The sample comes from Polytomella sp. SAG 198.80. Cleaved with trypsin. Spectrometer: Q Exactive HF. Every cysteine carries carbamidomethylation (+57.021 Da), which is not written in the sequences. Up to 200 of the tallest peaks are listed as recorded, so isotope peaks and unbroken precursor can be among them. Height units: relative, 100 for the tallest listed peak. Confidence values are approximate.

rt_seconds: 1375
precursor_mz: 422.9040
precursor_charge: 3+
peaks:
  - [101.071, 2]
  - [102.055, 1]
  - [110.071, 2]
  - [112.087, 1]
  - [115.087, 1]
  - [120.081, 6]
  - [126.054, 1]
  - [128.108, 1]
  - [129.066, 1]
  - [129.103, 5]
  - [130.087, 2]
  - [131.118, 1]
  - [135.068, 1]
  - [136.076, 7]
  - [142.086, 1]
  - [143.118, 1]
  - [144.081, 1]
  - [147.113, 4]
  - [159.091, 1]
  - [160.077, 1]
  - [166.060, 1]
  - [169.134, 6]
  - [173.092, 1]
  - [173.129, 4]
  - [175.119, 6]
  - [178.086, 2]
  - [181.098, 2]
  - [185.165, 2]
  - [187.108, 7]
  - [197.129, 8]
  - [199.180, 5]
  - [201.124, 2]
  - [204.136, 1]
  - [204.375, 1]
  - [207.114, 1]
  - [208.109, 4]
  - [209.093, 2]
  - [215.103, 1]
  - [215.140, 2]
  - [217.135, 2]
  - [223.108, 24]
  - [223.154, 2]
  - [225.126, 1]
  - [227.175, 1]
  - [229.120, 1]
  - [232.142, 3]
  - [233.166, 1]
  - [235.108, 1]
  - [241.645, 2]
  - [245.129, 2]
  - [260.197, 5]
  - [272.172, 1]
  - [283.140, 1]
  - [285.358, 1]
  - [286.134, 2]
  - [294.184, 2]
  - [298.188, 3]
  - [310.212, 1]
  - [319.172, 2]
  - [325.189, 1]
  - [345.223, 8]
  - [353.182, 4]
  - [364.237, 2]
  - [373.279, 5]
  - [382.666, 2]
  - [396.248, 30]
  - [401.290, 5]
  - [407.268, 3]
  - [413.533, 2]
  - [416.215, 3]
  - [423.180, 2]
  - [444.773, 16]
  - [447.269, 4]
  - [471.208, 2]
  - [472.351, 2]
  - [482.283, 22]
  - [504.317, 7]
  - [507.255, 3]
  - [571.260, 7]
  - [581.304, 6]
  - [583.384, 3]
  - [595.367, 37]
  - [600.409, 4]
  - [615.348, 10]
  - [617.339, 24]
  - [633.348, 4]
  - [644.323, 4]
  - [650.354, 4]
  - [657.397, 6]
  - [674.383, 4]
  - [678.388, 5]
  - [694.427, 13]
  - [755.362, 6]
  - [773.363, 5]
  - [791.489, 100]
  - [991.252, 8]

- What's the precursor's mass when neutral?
  Taking the proton mass 1.00728 off the m/z and then multiplying by 3 gives 1265.690 Da.

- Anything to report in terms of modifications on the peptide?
  No, none to report.

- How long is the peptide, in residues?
  Residue count: 11.

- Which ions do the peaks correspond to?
  175.119 (y1 +R), 232.142 (y2 +G), 345.223 (y3 +L), 482.283 (y4 +H), 241.645 (y4++), 595.367 (y5 +I), 298.188 (y5++), 791.489 (y7 +PV), 396.248 (y7++), 444.773 (y8++ +P), 223.108 (a2), 169.134 (PV-CO internal), 197.129 (PV internal), 294.184 (PPV internal), 310.212 (PVI internal), 407.268 (PPVI internal), 447.269 (PVIH internal), 101.071 (immonium Q), 110.071 (immonium H), 112.087 (immonium R-NH3), 136.076 (immonium Y)

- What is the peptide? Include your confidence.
  1. SYQPPVIHLGR, 99%

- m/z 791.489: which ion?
  m/z 791.489 is labelled y7, which refers to the last 7 residues (PVIHLGR), charge 1+.

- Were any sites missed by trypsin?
  No, none.